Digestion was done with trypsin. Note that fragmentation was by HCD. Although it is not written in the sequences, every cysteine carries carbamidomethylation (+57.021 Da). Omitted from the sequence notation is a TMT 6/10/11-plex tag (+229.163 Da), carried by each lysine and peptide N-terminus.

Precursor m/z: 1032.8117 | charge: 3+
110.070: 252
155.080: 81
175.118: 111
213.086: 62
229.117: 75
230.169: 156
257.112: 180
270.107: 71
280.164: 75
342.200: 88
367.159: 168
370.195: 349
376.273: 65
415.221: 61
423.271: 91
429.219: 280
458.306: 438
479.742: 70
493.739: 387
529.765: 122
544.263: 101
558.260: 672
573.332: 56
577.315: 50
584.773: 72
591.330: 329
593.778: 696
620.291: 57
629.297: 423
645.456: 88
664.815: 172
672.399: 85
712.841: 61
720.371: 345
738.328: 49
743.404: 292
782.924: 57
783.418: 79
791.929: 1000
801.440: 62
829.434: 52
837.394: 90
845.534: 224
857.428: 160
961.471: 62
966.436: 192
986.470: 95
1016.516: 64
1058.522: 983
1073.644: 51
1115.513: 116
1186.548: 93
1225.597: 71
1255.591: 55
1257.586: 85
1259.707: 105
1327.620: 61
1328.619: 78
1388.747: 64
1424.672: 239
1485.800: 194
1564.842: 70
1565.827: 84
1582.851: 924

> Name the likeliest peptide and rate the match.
{"FVDEHEEAAAASGEPGPDPCEVDGLLR": "confident"}

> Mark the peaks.
y1 175.12
y4 458.31
y5 573.33
y6 672.40
y7 801.44
y8 961.47
y9 1058.52
y9²⁺ 529.77
y12 1327.62
y13 1424.67
y13²⁺ 712.84
b3 591.33
b4 720.37
b5 857.43
b5²⁺ 429.22
b6 986.47
b6²⁺ 493.74
b7 1115.51
b7²⁺ 558.26
b8 1186.55
b8²⁺ 593.78
b9 1257.59
b9²⁺ 629.30
b10 1328.62
b10²⁺ 664.82
b8-H2O²⁺ 584.77
b9-H2O²⁺ 620.29
a5 829.43
int. PG 155.08
int. PD 213.09
int. EV 229.12
int. GPD 270.11
int. PGPD 367.16
Imm-H 110.07
tag ion 230.17

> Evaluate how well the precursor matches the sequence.
The expected m/z is 1032.8188, making the error -6.9 ppm.

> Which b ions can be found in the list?
b3, b4, b5, b6, b7, b8, b9 and b10.

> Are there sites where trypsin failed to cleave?
None present.